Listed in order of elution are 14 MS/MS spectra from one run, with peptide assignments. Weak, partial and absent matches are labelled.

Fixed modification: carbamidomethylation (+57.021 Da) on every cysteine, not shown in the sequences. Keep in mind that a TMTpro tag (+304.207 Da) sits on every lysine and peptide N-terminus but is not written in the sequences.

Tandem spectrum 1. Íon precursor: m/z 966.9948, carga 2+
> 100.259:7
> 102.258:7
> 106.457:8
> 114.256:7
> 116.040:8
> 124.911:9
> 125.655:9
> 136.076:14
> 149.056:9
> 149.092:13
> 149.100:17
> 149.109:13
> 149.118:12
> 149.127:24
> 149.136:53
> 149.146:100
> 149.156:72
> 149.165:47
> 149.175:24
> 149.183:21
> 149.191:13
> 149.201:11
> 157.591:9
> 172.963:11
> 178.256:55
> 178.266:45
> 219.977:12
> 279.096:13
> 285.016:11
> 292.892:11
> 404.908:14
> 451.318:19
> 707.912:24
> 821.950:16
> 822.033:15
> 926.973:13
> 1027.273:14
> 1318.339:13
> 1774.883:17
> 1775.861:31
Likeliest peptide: no confident match

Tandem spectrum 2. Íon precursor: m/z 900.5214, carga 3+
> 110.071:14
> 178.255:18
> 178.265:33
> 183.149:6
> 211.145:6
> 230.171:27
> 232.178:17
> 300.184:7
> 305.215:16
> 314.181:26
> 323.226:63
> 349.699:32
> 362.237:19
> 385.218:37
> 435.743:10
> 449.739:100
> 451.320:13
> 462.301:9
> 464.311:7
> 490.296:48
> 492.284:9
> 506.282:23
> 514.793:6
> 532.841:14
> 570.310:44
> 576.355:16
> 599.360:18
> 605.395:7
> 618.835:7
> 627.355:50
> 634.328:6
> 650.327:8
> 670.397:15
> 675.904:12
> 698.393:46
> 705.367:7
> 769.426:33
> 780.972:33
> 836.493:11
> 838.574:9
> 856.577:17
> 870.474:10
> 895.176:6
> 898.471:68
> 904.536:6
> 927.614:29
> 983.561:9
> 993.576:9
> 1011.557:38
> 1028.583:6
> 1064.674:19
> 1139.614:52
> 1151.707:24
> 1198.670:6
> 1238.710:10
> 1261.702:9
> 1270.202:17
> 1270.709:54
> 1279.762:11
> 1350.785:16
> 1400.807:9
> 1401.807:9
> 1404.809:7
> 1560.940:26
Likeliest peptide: no reliable match

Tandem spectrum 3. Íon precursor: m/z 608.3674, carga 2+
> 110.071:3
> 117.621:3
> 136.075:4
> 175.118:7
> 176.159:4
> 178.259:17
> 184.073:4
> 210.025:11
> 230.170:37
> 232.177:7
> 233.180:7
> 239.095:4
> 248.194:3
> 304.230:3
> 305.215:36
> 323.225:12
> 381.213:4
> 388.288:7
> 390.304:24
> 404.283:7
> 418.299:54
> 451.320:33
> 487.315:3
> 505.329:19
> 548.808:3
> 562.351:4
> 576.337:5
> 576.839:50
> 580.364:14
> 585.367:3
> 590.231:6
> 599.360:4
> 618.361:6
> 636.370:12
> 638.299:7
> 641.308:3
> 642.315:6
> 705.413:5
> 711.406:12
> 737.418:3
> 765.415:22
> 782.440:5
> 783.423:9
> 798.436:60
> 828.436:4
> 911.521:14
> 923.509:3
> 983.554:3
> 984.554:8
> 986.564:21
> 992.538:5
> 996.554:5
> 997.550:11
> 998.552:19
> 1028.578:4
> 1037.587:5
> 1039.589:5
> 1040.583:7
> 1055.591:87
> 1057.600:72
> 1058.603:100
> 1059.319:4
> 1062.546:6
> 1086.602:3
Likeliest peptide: unassigned

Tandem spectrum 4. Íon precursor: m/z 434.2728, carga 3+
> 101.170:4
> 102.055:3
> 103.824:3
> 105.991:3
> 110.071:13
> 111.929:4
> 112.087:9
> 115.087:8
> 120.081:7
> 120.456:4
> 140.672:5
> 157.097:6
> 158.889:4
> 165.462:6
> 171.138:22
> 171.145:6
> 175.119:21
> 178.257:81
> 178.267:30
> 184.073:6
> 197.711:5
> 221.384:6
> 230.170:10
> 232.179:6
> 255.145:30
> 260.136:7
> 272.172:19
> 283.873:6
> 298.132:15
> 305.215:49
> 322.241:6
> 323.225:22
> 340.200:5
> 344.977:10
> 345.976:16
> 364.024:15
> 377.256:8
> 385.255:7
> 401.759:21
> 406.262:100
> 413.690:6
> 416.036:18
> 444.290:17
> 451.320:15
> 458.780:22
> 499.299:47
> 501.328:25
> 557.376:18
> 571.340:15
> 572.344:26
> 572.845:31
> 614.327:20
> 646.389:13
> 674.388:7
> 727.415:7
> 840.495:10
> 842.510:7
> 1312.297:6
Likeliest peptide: RLLDNLPR
Match confidence: almost certain
Molecular formula: C51[13C]7H102N16[15N]2O15 | Precursor error: +1.4 ppm | Explained intensity: 30% | Bonds covered: 7 of 7 | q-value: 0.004 | Organism: Mus musculus | Order not shown by the fragments: none
Fragment annotation: 175.119: y1 | 272.172: y2 | 385.255: y3 | 499.299: y4 | 614.327: y5 | 727.415: y6 | 840.495: y7 | 401.759: b4^2+ | 458.780: b5^2+ | 255.145: y2-NH3 | 557.376: b2-NH3 | 112.087: imm R-NH3 | 305.215: intact tag

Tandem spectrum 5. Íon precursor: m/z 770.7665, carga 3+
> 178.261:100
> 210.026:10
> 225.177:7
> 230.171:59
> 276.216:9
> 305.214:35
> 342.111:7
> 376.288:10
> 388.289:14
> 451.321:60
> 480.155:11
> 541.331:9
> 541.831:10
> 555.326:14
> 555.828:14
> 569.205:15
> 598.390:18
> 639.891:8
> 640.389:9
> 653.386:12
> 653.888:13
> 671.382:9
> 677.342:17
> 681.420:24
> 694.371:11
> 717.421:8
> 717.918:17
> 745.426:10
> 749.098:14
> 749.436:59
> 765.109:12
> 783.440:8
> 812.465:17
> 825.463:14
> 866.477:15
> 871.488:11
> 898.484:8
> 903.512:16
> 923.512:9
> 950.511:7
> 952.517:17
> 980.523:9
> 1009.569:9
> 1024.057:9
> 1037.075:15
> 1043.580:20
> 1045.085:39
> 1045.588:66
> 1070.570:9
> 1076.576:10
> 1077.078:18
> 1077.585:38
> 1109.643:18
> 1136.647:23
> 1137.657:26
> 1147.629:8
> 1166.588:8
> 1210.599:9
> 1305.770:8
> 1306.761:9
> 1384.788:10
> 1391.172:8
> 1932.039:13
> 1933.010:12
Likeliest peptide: no peptide assigned

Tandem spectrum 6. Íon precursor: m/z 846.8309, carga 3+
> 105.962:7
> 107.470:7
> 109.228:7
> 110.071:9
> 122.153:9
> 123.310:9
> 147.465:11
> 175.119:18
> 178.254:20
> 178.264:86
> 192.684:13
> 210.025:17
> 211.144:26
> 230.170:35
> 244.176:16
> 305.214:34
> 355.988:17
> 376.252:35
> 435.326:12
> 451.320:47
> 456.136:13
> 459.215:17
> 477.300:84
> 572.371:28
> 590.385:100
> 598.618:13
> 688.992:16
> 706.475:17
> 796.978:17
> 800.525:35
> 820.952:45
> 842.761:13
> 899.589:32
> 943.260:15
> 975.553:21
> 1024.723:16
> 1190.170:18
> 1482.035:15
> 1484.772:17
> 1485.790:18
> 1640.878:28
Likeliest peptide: unidentified

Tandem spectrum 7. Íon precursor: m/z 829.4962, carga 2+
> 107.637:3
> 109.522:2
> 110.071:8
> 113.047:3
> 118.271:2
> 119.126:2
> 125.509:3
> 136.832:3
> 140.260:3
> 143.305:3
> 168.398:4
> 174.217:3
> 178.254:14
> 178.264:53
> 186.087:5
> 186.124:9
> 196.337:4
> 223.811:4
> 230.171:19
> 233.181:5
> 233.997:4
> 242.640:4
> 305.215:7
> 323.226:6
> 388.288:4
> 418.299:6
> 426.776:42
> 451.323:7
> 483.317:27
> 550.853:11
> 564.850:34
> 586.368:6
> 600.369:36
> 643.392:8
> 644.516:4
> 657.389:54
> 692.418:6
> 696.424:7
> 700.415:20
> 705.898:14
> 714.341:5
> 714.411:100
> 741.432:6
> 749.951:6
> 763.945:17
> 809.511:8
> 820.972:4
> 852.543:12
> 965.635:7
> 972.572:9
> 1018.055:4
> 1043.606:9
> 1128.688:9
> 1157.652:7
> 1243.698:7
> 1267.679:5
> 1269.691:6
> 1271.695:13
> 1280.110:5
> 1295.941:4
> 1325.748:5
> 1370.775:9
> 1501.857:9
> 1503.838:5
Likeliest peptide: unknown

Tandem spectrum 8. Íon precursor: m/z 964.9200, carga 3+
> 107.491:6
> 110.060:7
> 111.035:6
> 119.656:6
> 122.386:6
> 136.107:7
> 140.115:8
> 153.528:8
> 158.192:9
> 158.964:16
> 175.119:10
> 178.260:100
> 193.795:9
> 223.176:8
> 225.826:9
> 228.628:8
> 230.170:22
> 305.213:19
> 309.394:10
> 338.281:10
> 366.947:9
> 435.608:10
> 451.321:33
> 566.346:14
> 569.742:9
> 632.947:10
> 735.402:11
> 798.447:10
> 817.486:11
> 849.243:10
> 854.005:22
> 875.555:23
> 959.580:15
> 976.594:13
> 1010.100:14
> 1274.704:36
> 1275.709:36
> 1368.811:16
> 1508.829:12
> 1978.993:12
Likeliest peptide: LRNELQTDKPITPLVDK
Match confidence: highly likely
Molecular formula: C111[13C]21H225N27[15N]6O37 | Precursor error: +4.0 ppm | Explained intensity: 36% | Bonds covered: 7 of 16 | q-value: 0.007 | Organism: Mus musculus | Order not shown by the fragments: L1-E4, L5-D8, P10-I11, P13-V15
Fragment annotation: 451.321: y1 | 566.346: y2 | 875.555: y5 | 976.594: y6 | 817.486: b4 | 1274.704: b8 | 854.005: b9^2+ | 959.580: y6-NH3 | 305.213: intact tag | 1275.709: b8 13C

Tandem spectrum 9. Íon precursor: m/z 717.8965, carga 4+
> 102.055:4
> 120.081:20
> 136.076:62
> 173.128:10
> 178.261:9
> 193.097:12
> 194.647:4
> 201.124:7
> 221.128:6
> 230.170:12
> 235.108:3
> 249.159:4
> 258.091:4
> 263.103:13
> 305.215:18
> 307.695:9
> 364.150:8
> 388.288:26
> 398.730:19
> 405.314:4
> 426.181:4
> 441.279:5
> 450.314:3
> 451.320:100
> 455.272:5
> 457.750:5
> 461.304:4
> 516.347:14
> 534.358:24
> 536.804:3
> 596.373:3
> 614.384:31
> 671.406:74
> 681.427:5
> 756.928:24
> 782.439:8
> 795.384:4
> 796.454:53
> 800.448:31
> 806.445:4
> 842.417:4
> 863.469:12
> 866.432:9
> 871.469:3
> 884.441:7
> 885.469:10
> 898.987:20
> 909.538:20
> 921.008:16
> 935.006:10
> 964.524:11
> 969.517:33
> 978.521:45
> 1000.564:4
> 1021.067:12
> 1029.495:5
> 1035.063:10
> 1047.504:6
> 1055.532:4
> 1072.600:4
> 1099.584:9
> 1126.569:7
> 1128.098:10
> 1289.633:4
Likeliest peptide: no confident match

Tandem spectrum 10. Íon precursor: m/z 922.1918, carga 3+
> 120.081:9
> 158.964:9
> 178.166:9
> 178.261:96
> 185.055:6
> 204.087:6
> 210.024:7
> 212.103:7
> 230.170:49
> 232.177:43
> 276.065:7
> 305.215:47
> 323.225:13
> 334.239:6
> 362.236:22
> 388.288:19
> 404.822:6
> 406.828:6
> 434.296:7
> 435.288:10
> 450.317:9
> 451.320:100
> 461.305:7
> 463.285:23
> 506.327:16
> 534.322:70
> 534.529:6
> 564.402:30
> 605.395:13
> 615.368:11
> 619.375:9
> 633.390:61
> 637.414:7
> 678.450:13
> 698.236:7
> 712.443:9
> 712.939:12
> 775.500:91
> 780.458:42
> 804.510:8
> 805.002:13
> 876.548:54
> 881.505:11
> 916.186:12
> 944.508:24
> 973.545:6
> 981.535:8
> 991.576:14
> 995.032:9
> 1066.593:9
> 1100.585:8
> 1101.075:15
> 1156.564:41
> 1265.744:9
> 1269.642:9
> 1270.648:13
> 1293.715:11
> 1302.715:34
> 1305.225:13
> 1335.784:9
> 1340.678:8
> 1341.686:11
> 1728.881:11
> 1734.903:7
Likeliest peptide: unassigned
Seems to contain ions of: GTAVFTCDIAKDTPNIK, 3+, precursor 921.86. Ions: 451.320: y1 | 463.285: b2 | 534.322: b3 | 564.402: y2 | 633.390: b4 | 678.450: y3 | 775.500: y4 | 780.458: b5 | 876.548: y5 | 881.505: b6 | 991.576: y6 | 1156.564: b8 | 1269.642: b9 | 1340.678: b10

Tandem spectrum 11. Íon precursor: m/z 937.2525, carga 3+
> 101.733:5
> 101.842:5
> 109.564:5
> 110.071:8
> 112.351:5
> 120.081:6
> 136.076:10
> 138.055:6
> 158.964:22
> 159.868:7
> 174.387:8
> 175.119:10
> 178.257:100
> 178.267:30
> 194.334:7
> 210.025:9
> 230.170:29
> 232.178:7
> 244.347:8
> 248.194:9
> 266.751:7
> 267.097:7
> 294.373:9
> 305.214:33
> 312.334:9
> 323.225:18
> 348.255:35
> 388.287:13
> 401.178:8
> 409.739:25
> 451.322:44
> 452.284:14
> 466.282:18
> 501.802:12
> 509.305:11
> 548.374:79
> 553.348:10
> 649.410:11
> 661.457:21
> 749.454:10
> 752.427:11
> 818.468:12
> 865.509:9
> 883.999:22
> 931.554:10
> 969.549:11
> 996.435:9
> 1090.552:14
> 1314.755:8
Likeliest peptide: no confident match

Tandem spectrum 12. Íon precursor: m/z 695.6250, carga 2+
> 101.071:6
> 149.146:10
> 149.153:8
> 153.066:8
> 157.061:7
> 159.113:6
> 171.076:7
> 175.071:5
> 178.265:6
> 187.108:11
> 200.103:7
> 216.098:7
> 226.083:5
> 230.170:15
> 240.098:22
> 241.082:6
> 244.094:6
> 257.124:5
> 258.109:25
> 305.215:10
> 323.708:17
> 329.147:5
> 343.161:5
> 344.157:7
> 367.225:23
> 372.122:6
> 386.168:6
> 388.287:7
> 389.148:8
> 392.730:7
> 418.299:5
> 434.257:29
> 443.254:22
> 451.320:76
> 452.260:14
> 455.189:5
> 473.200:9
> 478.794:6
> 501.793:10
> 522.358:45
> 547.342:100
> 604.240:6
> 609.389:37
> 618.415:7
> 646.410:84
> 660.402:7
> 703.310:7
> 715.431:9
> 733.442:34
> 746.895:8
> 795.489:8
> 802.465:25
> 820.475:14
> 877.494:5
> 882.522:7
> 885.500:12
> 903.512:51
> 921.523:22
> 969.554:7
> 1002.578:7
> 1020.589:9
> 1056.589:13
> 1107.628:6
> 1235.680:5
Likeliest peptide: unassigned
Seems to contain ions of: ELVSSTVSGAQEMVSSSVSSAK, 4+, precursor 695.37. Ions: 451.320: y1 | 522.358: y2 | 547.342: b2 | 609.389: y3 | 646.410: b3 | 733.442: b4 | 795.489: y5 | 820.475: b5 | 882.522: y6 | 921.523: b6 | 969.554: y7 | 1020.589: b7 | 1056.589: y8 | 1107.628: b8 | 1235.680: b10

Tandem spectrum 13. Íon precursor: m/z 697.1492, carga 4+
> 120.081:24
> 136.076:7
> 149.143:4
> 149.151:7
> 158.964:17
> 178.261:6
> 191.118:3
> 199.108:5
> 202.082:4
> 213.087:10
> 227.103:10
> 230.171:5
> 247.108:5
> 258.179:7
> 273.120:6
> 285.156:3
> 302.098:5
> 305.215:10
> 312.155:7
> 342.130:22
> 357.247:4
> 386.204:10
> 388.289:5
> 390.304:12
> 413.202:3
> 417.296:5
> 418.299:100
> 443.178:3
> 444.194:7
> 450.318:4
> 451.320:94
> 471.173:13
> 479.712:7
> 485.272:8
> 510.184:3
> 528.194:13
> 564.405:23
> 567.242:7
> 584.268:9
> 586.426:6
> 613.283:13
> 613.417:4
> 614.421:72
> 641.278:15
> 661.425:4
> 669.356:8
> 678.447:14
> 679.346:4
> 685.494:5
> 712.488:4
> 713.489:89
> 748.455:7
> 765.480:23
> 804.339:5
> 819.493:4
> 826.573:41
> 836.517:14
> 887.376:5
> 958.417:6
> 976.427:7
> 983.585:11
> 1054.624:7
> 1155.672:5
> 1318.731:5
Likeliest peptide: no confident match

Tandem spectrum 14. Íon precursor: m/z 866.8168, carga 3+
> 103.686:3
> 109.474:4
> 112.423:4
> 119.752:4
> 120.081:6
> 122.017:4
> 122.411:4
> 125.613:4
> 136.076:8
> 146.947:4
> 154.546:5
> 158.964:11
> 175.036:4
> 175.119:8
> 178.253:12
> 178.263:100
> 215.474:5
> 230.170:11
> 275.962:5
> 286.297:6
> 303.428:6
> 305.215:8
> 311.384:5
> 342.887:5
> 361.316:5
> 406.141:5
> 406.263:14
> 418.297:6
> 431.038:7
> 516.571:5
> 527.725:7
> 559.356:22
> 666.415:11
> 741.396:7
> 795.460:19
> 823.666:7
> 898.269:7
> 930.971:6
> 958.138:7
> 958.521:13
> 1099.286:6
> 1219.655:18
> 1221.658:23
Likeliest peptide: TFLEYLEYEKDALSIR
Match confidence: highly likely
Molecular formula: C108[13C]14H190N22[15N]4O35 | Precursor error: +1.8 ppm | Explained intensity: 25% | Bonds covered: 6 of 15 | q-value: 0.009 | Organism: Mus musculus | Order not shown by the fragments: F2-L3, L6-D11, A12-I15
Fragment annotation: 175.119: y1 | 559.356: y5 | 406.263: b1 | 666.415: b3 | 795.460: b4 | 958.521: b5 | 120.081: imm F | 136.076: imm Y | 305.215: intact tag

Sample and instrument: Sampled organism(s): Mus musculus. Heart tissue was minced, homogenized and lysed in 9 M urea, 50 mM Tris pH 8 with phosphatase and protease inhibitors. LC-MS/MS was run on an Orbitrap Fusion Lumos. Sample details: material: heart. Proteins were subjected to digestion with trypsin. Spectra from Orbitrap Fusion Lumos, fragmentation method HCD.